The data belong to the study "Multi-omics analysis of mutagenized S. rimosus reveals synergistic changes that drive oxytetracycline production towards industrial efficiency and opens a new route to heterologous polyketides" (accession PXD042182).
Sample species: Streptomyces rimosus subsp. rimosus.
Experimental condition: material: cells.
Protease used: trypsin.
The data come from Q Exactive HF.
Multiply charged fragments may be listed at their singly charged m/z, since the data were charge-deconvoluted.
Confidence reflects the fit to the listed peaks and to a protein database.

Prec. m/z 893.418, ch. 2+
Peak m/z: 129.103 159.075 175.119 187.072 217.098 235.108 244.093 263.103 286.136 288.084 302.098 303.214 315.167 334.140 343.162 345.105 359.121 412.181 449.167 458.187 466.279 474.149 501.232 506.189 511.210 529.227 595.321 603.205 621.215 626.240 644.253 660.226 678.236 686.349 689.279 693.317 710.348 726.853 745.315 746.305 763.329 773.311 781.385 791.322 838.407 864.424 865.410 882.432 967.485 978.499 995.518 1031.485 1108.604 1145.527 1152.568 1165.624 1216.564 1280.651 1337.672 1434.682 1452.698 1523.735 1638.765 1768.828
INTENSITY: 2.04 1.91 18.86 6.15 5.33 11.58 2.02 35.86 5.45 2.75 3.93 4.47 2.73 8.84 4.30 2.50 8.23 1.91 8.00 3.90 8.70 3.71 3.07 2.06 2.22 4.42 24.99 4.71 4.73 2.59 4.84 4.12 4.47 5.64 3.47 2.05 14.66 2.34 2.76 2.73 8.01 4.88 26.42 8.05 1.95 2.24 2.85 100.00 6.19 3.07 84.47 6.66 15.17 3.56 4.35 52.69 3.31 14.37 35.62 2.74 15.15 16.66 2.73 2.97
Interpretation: FDADGDGLITADEYKR
Est. probability: 99%
PTMs: none | Chemical formula: C77H116N20O29 | Calculated mass: 1784.8217 Da | Matched intensity: 87% | Bonds covered: 15 of 15 | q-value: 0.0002
Fragment annotation: 159.08 -> DA-CO internal, 175.12 -> y1, 187.07 -> DA internal, 235.11 -> a2, 244.09 -> ADG internal, 263.10 -> b2, 288.08 -> DGD internal, 302.10 -> DAD internal, 303.21 -> y2, 334.14 -> b3, 343.16 -> GDGL internal, 345.11 -> DGDG internal, 359.12 -> DADG internal, 449.17 -> b4, 466.28 -> y3, 506.19 -> b5, 595.32 -> y4, 603.21 -> b6-H2O, 621.22 -> b6, 660.23 -> b7-H2O, 678.24 -> b7, 693.32 -> y5-NH3, 710.35 -> y5, 726.85 -> y13 2+, 763.33 -> a8, 773.31 -> b8-H2O, 781.39 -> y6, 791.32 -> b8, 864.42 -> y7-H2O, 865.41 -> y7-NH3, 882.43 -> y7, 978.50 -> y8-NH3, 995.52 -> y8, 1108.60 -> y9, 1165.62 -> y10, 1280.65 -> y11, 1337.67 -> y12, 1434.68 -> y13-H2O, 1452.70 -> y13, 1523.74 -> y14, 1638.77 -> y15